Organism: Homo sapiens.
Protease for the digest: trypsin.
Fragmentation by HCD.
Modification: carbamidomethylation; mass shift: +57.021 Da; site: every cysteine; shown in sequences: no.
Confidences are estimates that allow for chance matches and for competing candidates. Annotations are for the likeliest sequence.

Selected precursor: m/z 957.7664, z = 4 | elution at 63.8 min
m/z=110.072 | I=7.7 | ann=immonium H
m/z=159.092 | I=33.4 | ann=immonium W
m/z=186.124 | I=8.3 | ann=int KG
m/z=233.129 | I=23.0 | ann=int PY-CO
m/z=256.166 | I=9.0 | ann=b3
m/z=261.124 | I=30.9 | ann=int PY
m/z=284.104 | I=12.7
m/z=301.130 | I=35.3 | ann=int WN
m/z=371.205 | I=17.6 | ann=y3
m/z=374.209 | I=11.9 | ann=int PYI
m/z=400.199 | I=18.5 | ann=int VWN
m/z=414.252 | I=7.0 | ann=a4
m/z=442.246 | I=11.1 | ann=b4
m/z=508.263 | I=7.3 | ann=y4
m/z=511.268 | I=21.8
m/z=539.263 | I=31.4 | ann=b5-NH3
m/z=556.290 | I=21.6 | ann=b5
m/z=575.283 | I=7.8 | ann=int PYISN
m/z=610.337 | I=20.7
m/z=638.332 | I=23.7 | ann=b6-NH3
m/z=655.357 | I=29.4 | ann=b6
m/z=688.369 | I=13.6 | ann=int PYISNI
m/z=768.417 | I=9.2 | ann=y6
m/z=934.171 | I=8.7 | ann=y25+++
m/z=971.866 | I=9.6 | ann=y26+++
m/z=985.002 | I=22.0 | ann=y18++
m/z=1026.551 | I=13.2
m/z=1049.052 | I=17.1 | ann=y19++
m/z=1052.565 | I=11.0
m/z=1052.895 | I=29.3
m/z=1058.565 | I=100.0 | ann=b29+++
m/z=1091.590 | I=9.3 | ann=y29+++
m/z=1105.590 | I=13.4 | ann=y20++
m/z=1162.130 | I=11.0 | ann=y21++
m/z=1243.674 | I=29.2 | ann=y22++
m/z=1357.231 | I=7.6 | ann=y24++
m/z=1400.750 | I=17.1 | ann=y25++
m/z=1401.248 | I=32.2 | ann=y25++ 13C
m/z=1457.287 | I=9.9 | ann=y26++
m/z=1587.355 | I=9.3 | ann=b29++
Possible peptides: {"VGVWNVPYISNIYLIKGSALRGELQSSDLFHHSK": 0.90}
Chemical formula: C176H271N47O49
Theoretical neutral mass: 3827.0159 Da
Precursor error: +5.4 ppm
Share of listed intensity explained: 86%
Backbone bonds with an ion: 16 of 33
Protein match: Procollagen-lysine,2-oxoglutarate 5-dioxygenase 1 (PLOD1, Q02809)
Protein positions: 443-476
Species: Homo sapiens
Neutral mass: 3827.036 Da
Stretches of unproven order: V1-V3, P7-Y8, N11-I12, G17-D28, H32-K34